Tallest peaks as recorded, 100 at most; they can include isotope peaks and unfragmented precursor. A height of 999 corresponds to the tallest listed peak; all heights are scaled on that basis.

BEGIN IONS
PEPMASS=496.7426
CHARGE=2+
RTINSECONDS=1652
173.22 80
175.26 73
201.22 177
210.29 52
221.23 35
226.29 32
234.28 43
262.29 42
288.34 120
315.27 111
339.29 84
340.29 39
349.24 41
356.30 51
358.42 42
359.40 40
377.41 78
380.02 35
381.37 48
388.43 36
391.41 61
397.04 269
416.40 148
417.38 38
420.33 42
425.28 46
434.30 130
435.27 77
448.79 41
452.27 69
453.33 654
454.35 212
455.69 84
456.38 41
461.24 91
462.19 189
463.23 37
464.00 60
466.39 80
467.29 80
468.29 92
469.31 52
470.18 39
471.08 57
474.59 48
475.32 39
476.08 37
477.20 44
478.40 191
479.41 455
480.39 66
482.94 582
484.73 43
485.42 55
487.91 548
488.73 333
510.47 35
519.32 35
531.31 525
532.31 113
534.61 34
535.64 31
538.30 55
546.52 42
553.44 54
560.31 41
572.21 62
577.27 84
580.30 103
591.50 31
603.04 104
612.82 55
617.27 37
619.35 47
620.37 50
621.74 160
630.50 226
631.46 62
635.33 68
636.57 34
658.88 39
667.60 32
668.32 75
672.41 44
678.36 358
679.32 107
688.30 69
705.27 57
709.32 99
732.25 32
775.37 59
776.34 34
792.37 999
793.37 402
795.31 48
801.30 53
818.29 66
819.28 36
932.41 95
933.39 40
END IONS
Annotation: 175.26 y1; 288.34 y2; 416.40 y3; 531.31 y4; 678.36 y5; 792.37 y6; 397.04 y6^2; 461.24 y7^2; 201.22 b2; 315.27 b3; 462.19 b4; 577.27 b5; 705.27 b6; 560.31 b5-NH3; 688.30 b6-NH3; 173.22 a2; 434.30 a4; 487.91 p-H2O^2; 417.38 y3+i; 463.23 b4+i; 532.31 y4+i; 679.32 y5+i; 793.37 y6+i
Best hit: AENFDQLR [0.99]
Modifications: none | Formula: C42H65N13O15 | Calculated mass: 991.4723 Da | Precursor error: -1.7 ppm | Backbone bonds with an ion: 7 of 7 | Protein match: phenylalanine--tRNA ligase (CHLRE_13g603900v5, A0A2K3D1B0) | Residues: 434-441 | Protein's organism: Chlamydomonas reinhardtii | Order not fixed by the main ion series: none

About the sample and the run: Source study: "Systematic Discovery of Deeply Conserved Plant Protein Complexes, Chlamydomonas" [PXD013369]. Species of origin: Chlamydomonas reinhardtii. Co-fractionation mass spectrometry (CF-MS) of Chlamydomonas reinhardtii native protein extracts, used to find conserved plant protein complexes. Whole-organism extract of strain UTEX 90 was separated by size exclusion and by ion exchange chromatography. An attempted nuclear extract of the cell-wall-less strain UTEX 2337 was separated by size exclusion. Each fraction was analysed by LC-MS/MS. Sample conditions: run type: fraction series; material: whole cells; fraction: 50. Proteolysis: trypsin. Fragmentation used: CID. Low-resolution MS/MS; allow 0.5 m/z on fragment masses.